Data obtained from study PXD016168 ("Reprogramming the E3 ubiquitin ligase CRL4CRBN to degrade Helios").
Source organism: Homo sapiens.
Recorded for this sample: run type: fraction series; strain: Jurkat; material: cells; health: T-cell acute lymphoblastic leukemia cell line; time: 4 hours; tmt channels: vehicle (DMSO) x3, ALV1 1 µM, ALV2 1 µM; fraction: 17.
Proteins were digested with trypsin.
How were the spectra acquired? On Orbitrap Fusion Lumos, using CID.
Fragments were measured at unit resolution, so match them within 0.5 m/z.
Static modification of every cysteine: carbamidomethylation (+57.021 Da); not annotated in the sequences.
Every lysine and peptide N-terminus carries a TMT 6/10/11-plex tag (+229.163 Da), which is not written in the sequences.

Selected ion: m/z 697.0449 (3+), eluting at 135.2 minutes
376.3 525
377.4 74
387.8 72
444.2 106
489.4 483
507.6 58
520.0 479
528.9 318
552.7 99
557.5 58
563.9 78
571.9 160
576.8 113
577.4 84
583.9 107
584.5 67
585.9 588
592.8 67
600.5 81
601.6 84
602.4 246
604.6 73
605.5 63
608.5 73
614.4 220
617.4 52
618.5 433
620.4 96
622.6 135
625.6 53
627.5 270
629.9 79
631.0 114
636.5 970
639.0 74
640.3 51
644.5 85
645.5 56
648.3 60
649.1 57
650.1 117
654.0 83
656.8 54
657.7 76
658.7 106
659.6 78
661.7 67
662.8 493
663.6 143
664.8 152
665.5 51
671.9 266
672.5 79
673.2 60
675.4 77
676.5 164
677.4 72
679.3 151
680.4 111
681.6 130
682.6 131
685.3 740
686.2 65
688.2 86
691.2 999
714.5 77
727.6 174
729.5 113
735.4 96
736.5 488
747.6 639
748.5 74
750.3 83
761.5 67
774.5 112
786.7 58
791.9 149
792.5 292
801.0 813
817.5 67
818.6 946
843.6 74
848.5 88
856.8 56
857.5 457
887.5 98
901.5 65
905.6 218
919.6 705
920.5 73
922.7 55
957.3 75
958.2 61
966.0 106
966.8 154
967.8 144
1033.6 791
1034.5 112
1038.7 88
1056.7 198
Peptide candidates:
* CVMATLQHTAEEIK (confident)
Mods: only the fixed ones
Calculated mass: 2088.1113 Da
Explained intensity: 59%
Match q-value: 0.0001
Protein: Exocyst complex component 2 (EXOC2, Q96KP1)
Residues whose order the peaks leave open: C1-M3, A4-T5
Peak annotations: 376.3: y1, 377.4: y1 M+1, 489.4: y2, 528.9: y7²⁺, 585.9: b8²⁺, 600.5: y3-H2O, 602.4: b3-H2O, 618.5: y3, 620.4: b3, 627.5: b9-H2O²⁺, 636.5: b9²⁺, 671.9: b10²⁺, 691.2: precursor-H2O³⁺, 729.5: y4-H2O, 736.5: b11²⁺, 747.6: y4, 748.5: y4 M+1, 774.5: b5-H2O, 792.5: b5, 801.0: y12²⁺ or b12²⁺, 818.6: y5, 857.5: b13²⁺, 887.5: b6-H2O, 905.6: b6, 919.6: y6, 920.5: y6 M+1, 1033.6: b7, 1034.5: b7 M+1, 1056.7: y7